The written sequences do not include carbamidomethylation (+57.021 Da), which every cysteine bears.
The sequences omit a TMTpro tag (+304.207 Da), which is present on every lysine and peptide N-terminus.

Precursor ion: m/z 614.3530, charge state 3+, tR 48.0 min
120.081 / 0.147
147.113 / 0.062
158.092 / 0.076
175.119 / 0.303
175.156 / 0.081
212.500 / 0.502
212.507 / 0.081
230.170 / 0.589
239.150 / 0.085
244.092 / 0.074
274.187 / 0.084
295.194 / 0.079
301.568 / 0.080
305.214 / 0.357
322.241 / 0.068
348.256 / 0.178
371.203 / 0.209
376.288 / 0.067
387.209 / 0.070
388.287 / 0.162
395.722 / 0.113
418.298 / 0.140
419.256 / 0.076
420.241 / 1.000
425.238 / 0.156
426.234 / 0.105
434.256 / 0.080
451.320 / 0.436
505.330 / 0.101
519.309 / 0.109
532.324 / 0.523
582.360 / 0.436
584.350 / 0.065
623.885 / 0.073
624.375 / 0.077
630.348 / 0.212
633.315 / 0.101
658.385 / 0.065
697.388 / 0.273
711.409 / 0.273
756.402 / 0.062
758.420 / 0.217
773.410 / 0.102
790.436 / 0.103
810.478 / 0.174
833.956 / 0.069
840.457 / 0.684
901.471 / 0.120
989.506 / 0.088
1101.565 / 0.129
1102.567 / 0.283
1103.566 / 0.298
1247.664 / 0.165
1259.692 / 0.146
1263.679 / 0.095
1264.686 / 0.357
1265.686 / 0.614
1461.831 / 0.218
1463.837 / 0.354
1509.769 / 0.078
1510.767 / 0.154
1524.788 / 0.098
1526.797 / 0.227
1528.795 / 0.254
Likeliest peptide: DVRDQLIDMK (confident, 99%)
Mods: only the fixed ones
Formula: C67[13C]14H139N17[15N]4O24S
Precursor error: -0.1 ppm
Share of listed intensity explained: 33%
Bond coverage: 7 of 9
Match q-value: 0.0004
Protein's organism: Rattus norvegicus
Order taken from the database: R3-D4, Q5-L6
Annotated peaks: 420.241 b1, 451.320 y1, 582.360 y2, 305.214 whole tag, 711.409 y9++, 697.388 y3, 630.348 b8++, 371.203 int(VRD), 810.478 y4, 1259.692 b8, 901.471 b5-NH3, 395.722 b4++, 519.309 b2, 790.436 b4, 773.410 b4-NH3, 387.209 b4-NH3++, 658.385 b3-NH3

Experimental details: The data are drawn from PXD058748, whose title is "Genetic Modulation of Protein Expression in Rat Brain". The sample analysed here came from Rattus norvegicus. Experimental condition: material: whole brain. Enzyme used for proteolysis: trypsin. The measurements used Orbitrap Fusion as the mass spectrometer and HCD for fragmentation.